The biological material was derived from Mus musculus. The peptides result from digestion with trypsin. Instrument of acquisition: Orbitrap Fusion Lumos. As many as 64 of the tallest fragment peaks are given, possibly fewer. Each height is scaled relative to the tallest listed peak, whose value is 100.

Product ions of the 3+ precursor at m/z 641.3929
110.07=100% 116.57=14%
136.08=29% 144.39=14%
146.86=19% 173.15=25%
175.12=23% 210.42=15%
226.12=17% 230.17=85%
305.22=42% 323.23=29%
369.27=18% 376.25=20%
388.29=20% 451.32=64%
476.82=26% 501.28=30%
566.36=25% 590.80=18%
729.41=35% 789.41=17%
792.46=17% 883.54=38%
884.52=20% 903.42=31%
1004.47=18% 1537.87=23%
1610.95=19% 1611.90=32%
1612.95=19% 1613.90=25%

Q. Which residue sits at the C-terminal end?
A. K, lysine.

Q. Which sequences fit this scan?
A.
#1 (+304.21)-K(+304.21)TNIQYDK(+304.21)	0.98

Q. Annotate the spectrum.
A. 451.32 [y1 +K(+304.21)], 566.36 [y2 +D], 729.41 [y3 +Y], 369.27 [b1^2 +(+304.21)-K(+304.21)], 476.82 [b3^2 +TN], 136.08 [imm Y], 305.22 [whole tag]

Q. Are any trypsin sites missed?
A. 1, located after K1.

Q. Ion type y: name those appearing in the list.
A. y1, y2 and y3.